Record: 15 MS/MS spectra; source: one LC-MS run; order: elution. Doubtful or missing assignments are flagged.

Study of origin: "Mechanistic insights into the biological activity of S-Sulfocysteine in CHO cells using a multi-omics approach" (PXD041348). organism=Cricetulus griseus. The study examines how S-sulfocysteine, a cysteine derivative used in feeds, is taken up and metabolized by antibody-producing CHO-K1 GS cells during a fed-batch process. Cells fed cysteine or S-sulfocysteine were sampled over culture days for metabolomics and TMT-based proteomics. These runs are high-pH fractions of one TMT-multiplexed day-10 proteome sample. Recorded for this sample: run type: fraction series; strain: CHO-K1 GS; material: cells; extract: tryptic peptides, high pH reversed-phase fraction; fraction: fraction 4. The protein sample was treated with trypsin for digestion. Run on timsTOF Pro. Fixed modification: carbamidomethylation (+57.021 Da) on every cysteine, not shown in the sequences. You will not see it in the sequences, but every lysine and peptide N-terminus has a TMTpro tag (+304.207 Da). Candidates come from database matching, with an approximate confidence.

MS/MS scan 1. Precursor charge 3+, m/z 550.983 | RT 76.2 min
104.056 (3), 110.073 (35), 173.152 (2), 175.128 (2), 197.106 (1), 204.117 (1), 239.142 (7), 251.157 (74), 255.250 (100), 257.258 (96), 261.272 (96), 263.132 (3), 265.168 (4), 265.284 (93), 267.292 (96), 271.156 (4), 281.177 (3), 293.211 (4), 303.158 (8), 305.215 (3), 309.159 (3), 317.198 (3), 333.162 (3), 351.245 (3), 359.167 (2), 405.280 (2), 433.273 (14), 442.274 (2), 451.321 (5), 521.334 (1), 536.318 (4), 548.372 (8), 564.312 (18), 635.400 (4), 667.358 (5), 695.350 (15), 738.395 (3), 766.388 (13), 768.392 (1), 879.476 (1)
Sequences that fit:
1) QMMAIHSPK (confidence 0.99)
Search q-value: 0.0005
Precursor neutral mass: 1649.927 Da
Fragment annotation: y1 451.321, y2 548.372, y3 635.400, b1 433.273, b2 564.312, b3 695.350, b4 766.388, b5 879.476, a1 405.280, a2 536.318, a3 667.358, a4 738.395, immonium H 110.073, whole tag 305.215

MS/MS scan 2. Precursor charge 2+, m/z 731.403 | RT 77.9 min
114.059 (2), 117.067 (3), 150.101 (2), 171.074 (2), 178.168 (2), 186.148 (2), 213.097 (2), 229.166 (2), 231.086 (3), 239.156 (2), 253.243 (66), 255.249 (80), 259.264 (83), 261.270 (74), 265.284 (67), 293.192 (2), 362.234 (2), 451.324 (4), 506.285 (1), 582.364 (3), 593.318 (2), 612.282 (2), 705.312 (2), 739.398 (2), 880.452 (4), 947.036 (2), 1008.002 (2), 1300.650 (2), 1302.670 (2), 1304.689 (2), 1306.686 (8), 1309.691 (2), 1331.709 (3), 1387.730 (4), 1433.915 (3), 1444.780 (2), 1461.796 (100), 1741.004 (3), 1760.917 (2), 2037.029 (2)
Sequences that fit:
1) GGSSTWMK (confidence 0.90)
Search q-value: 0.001
Precursor neutral mass: 1460.791 Da
Fragment annotation: y1 451.324, y2 582.364, b1 362.234, b3 506.285, b4 593.318, b6 880.452, precursor 1461.796

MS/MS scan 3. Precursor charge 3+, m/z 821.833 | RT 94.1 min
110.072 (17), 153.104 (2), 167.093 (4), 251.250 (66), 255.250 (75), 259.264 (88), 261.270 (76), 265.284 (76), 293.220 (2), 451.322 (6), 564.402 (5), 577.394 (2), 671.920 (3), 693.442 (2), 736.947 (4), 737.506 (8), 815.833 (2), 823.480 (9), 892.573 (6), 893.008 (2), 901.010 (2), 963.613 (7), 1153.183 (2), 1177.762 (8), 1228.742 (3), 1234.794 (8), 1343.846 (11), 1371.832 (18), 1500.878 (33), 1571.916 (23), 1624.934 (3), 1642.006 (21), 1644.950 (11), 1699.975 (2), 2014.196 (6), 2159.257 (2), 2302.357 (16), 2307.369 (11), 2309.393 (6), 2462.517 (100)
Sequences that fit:
1) KPMVLGHEAAGTVIK (confidence 0.99)
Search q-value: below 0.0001
Precursor neutral mass: 2462.477 Da
Fragment annotation: y1 451.322, y2 564.402, y6 892.573, y7 963.613, b1 737.506, b5 1177.762, b6 1234.794, b7 1371.832, b8 1500.878, b9 1571.916, b11 1699.975, b12 2+ 901.010, b10-H2O 1624.934, a7 1343.846, precursor-H2O 3+ 815.833, immonium H 110.072

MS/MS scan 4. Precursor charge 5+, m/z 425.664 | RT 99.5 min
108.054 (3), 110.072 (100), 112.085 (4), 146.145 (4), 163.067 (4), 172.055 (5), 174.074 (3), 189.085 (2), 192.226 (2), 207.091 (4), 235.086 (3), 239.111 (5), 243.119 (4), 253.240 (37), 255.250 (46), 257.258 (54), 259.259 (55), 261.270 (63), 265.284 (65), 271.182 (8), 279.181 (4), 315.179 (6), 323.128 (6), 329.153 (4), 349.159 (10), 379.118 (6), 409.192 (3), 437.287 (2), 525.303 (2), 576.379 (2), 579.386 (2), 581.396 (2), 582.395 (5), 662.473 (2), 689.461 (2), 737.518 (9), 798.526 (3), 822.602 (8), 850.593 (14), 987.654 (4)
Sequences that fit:
1) KLHAVVETLVNHR (confidence 0.90)
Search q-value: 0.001
Precursor neutral mass: 2123.284 Da
Fragment annotation: b1 737.518, b2 850.593, b3 987.654, b5 2+ 579.386, y3-NH3 409.192, a2 822.602, immonium H 110.072

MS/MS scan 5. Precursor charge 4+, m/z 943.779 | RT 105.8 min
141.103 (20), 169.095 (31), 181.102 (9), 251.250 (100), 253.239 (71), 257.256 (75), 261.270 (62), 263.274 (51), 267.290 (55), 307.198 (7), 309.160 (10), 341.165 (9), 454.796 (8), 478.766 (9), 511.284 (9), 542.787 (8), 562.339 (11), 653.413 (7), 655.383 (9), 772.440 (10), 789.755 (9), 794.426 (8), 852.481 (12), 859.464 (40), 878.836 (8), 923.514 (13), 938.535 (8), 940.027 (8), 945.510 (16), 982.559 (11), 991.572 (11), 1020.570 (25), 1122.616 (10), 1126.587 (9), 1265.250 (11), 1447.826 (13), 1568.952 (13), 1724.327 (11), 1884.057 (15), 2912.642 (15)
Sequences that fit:
1) GSAPAGNPGATGPPLKPAVTLTSTPAQGESK (confidence 0.60)
Precursor neutral mass: 3771.087 Da
Fragment annotation: y5 852.481, y6 923.514, y7 1020.570, b7 859.464, b16 2+ 991.572, b16-H2O 2+ 982.559

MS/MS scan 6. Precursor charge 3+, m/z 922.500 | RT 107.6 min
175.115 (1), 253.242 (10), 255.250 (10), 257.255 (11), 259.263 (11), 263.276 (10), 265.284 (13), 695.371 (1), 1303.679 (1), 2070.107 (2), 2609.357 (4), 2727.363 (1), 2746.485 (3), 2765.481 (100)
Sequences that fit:
1) MASTPASYGSTTTKPMGLLSR (confidence 0.60)
Precursor neutral mass: 2764.478 Da
Fragment annotation: b4 695.371, precursor 2765.481

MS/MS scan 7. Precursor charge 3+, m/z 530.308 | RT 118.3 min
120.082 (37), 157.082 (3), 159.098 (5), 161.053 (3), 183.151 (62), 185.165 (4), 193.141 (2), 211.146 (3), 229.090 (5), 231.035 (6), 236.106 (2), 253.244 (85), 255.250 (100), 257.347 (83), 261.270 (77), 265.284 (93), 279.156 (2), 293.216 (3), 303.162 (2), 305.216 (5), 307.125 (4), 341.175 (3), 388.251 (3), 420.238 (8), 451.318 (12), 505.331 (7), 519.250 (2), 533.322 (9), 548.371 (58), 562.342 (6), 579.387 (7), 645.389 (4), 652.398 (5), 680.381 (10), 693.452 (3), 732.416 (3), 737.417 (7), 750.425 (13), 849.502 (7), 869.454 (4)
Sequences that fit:
1) DLFGCLQK (confidence 0.90)
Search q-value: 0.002
Precursor neutral mass: 1587.902 Da
Fragment annotation: y1 451.318, y2 579.387, b1 420.238, b2 533.322, b3 680.381, b4 737.417, y2-NH3 562.342, a2 505.331, a3 652.398, immonium F 120.082

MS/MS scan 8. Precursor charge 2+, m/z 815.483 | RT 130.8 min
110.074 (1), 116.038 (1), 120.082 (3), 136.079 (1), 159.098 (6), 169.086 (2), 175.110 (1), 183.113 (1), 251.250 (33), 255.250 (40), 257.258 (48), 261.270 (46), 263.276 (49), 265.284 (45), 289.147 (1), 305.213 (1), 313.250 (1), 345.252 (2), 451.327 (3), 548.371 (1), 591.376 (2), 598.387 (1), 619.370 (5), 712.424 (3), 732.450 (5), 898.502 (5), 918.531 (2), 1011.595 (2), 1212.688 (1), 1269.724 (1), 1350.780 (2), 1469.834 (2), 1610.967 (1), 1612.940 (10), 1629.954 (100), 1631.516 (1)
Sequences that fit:
1) SNLIWNFK (confidence 0.90)
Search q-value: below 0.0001
Precursor neutral mass: 1628.951 Da
Fragment annotation: y1 451.327, y2 598.387, y3 712.424, y4 898.502, y5 1011.595, b3 619.370, b4 732.450, b5 918.531, a3 591.376, precursor 1629.954, immonium F 120.082, whole tag 305.213

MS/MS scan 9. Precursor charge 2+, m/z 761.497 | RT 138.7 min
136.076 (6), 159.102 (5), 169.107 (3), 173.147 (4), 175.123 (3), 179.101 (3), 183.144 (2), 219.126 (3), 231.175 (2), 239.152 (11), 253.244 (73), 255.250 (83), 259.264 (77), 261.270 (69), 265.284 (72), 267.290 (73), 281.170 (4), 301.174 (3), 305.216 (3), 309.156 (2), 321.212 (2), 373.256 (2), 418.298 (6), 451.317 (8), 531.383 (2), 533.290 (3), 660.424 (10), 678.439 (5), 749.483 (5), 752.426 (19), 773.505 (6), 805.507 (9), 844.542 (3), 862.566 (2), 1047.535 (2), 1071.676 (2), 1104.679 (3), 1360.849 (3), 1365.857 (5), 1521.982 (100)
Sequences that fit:
1) LLEIANLK (confidence 0.90)
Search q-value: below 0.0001
Precursor neutral mass: 1520.979 Da
Fragment annotation: y1 451.317, y3 678.439, y4 749.483, y5 862.566, y7 1104.679, b1 418.298, b2 531.383, b3 660.424, b4 773.505, b5 844.542, b7 1071.676, precursor 1521.982, whole tag 305.216

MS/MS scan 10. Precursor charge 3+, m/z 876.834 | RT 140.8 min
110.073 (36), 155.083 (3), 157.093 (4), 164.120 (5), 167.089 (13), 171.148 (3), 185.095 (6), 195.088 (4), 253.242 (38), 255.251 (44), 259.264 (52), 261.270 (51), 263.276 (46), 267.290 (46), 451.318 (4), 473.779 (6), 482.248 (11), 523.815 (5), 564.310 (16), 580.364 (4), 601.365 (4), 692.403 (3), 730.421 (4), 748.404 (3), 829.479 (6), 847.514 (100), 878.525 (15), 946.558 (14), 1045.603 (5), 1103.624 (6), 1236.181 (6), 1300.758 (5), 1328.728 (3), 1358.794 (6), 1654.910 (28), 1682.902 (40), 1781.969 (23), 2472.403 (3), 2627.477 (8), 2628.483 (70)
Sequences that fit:
1) CVPSVVVGVVGMGHVPGIEK (confidence 0.90)
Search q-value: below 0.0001
Precursor neutral mass: 2627.480 Da
Fragment annotation: y1 451.318, y2 580.364, y5 847.514, y10 1328.728, b2 564.310, b4 748.404, b7 1045.603, b10 1300.758, b14 1682.902, b15 1781.969, a14 1654.910, precursor 2628.483, immonium H 110.073

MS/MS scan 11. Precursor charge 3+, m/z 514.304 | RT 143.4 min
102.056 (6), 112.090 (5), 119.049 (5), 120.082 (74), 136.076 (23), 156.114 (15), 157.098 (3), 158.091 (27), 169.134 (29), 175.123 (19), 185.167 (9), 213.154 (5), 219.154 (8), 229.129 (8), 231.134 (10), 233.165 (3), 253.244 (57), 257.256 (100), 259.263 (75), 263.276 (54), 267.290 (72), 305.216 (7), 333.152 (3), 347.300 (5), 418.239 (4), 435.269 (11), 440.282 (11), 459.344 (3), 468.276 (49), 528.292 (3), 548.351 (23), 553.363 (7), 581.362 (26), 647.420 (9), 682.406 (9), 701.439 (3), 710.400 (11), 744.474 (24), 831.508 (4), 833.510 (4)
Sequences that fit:
1) YIESPVLFLR (confidence 0.99)
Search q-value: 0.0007
Precursor neutral mass: 1539.890 Da
Fragment annotation: y3 435.269, y4 548.351, y5 647.420, y6 744.474, y7 831.508, b1 468.276, b2 581.362, b3 710.400, y1-NH3 158.091, y3-NH3 418.239, a1 440.282, a2 553.363, a3 682.406, immonium E 102.056, immonium F 120.082, immonium Y 136.076

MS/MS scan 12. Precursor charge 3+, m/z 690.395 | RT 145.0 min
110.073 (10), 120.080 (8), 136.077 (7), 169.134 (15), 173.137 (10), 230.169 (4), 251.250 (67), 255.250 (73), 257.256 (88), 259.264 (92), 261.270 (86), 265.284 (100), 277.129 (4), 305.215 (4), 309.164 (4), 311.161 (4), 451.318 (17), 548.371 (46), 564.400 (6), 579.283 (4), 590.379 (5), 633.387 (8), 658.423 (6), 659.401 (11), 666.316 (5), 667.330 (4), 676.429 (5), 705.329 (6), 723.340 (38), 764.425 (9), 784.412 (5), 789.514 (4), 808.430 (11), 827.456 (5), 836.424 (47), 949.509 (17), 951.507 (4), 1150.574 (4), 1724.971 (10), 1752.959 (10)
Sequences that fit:
1) CNSGLLMSLIQPK (confidence 0.99)
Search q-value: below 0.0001
Precursor neutral mass: 2068.163 Da
Fragment annotation: y1 451.318, y2 548.371, y3 676.429, y4 789.514, b2 579.283, b3 666.316, b4 723.340, b5 836.424, b6 949.509, y3-H2O 658.423, y3-NH3 659.401, b4-H2O 705.329, a5 808.430, whole tag 305.215

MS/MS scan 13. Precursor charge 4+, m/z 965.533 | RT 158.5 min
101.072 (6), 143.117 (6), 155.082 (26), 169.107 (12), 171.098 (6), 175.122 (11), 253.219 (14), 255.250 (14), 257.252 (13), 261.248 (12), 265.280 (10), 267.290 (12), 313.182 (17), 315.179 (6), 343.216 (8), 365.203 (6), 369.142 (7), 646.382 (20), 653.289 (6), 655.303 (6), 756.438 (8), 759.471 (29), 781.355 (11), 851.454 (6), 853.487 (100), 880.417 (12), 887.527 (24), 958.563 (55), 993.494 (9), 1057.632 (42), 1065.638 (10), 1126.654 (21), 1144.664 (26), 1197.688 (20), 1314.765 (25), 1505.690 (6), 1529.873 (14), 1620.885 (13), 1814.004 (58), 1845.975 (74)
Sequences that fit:
1) AQAALQAVSAVQSGNLSLPGAPSNEGAVLPGQSPVLR (confidence 0.90)
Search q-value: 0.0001
Precursor neutral mass: 3858.103 Da
Fragment annotation: y1 175.122, y7 756.438, y8 853.487, y10 1065.638, y16 1620.885, y19 1845.975, b4 646.382, b5 759.471, b6 887.527, b7 958.563, b8 1057.632, b9 1144.664, b11 1314.765, b13 1529.873, b16 1814.004, b9-H2O 1126.654, b10-H2O 1197.688, int PG 155.082, immonium Q 101.072

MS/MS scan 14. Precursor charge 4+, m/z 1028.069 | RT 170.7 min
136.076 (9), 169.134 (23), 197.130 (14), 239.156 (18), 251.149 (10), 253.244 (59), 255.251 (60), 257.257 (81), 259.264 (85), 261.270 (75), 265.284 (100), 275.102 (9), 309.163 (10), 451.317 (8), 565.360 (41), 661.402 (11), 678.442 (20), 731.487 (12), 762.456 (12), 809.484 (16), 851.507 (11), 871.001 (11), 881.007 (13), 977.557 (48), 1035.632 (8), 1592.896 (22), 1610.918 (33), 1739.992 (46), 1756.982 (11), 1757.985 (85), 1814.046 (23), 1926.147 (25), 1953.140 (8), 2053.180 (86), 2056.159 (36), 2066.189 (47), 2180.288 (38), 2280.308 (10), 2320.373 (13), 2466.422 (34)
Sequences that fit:
1) KDDLLQTTSFPVLLTQGLESNDFEMLNK (confidence 0.90)
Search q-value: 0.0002
Precursor neutral mass: 4108.247 Da
Fragment annotation: y1 451.317, y2 565.360, y3 678.442, y4 809.484, b6 2+ 661.402, b8 2+ 762.456, b9 1610.918, b10 1757.985, b12 2+ 977.557, b14 2180.288, b17 2466.422, b9-H2O 1592.896, b10-H2O 1739.992

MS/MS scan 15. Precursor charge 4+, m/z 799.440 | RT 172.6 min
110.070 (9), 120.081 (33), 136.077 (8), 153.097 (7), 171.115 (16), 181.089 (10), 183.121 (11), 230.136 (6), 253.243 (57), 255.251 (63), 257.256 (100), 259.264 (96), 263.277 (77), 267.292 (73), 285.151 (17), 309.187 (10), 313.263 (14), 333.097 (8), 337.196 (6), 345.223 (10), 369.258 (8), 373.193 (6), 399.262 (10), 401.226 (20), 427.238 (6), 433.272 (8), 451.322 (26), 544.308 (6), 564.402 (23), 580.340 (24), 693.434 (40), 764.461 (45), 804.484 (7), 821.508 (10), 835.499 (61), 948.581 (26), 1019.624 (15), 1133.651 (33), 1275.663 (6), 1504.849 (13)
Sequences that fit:
1) QFLAALADLQEAVNLCPTNQEIK (confidence 0.99)
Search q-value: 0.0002
Precursor neutral mass: 3193.731 Da
Fragment annotation: y1 451.322, y2 564.402, y4 821.508, y7 1133.651, b1 433.272, b2 580.340, b3 693.434, b4 764.461, b5 835.499, b6 948.581, b7 1019.624, b11 1504.849, y4-NH3 804.484, y8-H2O 1275.663, immonium F 120.081